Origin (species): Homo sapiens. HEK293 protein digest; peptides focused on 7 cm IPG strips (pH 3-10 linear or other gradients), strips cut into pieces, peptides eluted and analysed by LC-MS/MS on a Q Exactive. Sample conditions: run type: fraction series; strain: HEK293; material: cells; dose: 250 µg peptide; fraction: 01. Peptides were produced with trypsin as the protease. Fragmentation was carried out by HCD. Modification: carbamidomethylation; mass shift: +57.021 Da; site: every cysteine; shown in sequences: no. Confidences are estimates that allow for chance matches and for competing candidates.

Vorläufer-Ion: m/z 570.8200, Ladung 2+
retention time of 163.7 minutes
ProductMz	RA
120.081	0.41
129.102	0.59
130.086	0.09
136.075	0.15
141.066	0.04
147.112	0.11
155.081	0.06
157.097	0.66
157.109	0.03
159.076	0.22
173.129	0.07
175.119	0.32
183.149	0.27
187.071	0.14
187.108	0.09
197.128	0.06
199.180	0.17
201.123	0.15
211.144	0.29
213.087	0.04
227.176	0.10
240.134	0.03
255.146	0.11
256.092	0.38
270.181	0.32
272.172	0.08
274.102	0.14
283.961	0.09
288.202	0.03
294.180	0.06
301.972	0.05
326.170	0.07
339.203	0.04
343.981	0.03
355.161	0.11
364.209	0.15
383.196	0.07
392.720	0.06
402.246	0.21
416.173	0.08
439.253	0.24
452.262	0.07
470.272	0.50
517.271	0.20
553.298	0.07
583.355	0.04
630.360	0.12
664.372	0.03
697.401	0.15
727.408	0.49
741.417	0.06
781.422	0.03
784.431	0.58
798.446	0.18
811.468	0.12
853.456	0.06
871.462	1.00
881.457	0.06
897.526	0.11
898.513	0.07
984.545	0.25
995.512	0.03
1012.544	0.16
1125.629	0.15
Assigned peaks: y(1) +R = 175.119 | y(3) +QV = 402.246 | y(4) +D = 517.271 | y(5) +L = 630.360 | y(6) +P = 727.408 | y(6)^2 = 364.209 | y(7) +G = 784.431 | y(7)^2 = 392.720 | y(8) +S = 871.462 | y(9) +L = 984.545 | b(1) +[Carbamyl]-L = 157.097 | b(2) +L = 270.181 | y(1)-H2O = 157.109 | y(8)-H2O = 853.456 | b(3)-H2O = 339.203 | a(1) = 129.102 | internal-GP = 155.081 | internal-LS-CO = 173.129 | internal-PL-CO = 183.149 | internal-LS = 201.123 | internal-PL = 211.144 | internal-PLD = 326.170 | internal-PLDQV = 553.298
Proposed peptide: [Carbamyl]-LLSGPLDQVR, probability 99%
Molecular formula: C49H85N15O16
Theoretical neutral mass: 1139.6299 Da
Error: -3.9 ppm
Intensity explained: 55%
Backbone bonds with an ion: 8 of 9
Protein match: Tyrosine-protein phosphatase non-receptor type 23 (PTPN23, Q9H3S7)
Residues: 528-537
Measured neutral mass: 1139.625 Da
Order not shown by the fragments: Q8-V9
Further peaks fit a co-eluting peptide: DASVPLIDVTNLPTPR/3 at m/z 569.98, with b(2) = 187.071 | y(2) = 272.172 | b(3) = 274.102 | y(4) = 470.272 | y(5) = 583.355 | y(6) = 697.401 | y(7) = 798.446 | y(9) = 1012.544 | y(10) = 1125.629